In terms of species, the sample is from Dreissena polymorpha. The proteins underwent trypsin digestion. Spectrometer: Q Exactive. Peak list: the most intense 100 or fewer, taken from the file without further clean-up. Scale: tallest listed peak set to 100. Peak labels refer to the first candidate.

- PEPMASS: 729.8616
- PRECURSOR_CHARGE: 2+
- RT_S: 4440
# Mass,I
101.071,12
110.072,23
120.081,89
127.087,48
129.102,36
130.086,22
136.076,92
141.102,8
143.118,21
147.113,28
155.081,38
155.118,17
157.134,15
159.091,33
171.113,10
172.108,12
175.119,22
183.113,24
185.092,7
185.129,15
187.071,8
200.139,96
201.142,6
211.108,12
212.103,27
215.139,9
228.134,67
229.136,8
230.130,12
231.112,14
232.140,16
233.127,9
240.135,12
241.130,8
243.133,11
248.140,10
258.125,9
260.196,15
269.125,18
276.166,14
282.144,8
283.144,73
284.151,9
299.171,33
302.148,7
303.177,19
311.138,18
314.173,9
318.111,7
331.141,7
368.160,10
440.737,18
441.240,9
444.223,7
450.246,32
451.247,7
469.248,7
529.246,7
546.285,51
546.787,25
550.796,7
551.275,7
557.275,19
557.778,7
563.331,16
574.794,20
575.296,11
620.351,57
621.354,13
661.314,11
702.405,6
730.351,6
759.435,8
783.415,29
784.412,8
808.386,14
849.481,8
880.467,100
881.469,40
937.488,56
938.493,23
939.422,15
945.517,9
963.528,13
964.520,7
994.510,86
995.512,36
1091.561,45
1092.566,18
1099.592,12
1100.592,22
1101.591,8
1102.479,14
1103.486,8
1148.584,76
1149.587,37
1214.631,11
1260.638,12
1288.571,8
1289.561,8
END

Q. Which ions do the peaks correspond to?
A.
- 120.081: immonium F
- 127.087: GP-CO internal
- 136.076: immonium Y
- 143.118: GL-CO internal
- 155.081: GP internal
- 171.113: GL internal
- 175.119: y1+
- 212.103: GPG internal
- 232.140: y2+
- 269.125: GPGG internal
- 283.144: a2+
- 303.177: y3+
- 311.138: b2+
- 368.160: b3+
- 440.737: y8++
- 441.240: y8++ M+1
- 450.246: y4+
- 451.247: y4+ M+1
- 469.248: y9++
- 546.285: y11++
- 546.787: y11++ M+1
- 563.331: y5+
- 574.794: y12++
- 575.296: y12++ M+1
- 620.351: y6+
- 621.354: y6+ M+1
- 783.415: y7+
- 784.412: y7+ M+1
- 880.467: y8+
- 881.469: y8+ M+1
- 937.488: y9+
- 938.493: y9+ M+1
- 994.510: y10+
- 995.512: y10+ M+1
- 1091.561: y11+
- 1092.566: y11+ M+1
- 1148.584: y12+
- 1149.587: y12+ M+1

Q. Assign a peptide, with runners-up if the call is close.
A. FYGPGGPYGLFAGR (firm)